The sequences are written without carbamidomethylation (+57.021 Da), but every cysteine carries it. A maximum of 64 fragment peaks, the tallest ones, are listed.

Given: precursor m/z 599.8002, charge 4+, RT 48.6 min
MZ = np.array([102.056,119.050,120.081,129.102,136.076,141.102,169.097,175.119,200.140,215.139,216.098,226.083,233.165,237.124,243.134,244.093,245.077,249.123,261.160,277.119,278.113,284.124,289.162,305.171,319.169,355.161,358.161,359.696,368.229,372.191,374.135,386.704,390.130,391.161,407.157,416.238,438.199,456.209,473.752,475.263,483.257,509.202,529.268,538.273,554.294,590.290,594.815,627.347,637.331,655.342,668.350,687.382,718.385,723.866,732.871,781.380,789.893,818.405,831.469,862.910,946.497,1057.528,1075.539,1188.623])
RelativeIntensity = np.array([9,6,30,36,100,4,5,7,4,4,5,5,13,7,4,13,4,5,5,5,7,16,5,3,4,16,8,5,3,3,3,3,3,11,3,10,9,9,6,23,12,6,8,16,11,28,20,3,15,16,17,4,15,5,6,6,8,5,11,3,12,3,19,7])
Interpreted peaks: 102.056 (immonium E) | 120.081 (immonium F) | 136.076 (immonium Y) | 141.102 (internal-AP-CO) | 169.097 (internal-AP) | 175.119 (y1) | 200.140 (b2) | 215.139 (internal-IE-CO) | 216.098 (internal-NE-CO) | 226.083 (internal-NE-H2O) | 233.165 (internal-FI-CO) | 243.134 (internal-IE) | 244.093 (internal-NE) | 245.077 (internal-ED) | 249.123 (internal-EF-CO) | 261.160 (internal-FI) | 277.119 (internal-EF) | 278.113 (internal-YN) | 284.124 (internal-PAD) | 289.162 (y2) | 319.169 (b7-H2O++) | 355.161 (internal-APAD) | 358.161 (internal-IED) | 359.696 (y6++) | 368.229 (b4) | 391.161 (internal-NEF) | 407.157 (internal-YNE) | 416.238 (y7++) | 456.209 (internal-PADAT) | 473.752 (y8++) | 475.263 (y4) | 483.257 (b5) | 529.268 (y9-H2O++) | 538.273 (y9++) | 554.294 (b6) | 590.290 (y5) | 594.815 (y10++) | 627.347 (a7) | 637.331 (b7-H2O) | 655.342 (b7) | 668.350 (y11++) | 718.385 (y6) | 723.866 (y12-H2O++) | 732.871 (y12++) | 781.380 (y13-NH3++) | 789.893 (y13++) | 818.405 (b8) | 831.469 (y7) | 862.910 (y14-NH3++) | 946.497 (y8) | 1057.528 (y9-H2O) | 1075.539 (y9) | 1188.623 (y10)
Matches:
#1 KAPADATYNEFIEDLKDSVNR, probability 99%
Modified residues: none | Formula: C104H162N28O37 | Theoretical neutral mass: 2395.1656 Da | Precursor error: +2.6 ppm | Bond coverage: 17 of 20 | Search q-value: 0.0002 | Precursor neutral mass: 2395.172 Da

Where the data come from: Material from Macrostomum lignano was analysed. Recorded for this sample: strain: DV1; material: tail tissue; extract: deglycosylated. The peptides result from digestion with Lys-N. For these measurements the instrument was Q Exactive and fragmentation was done by HCD.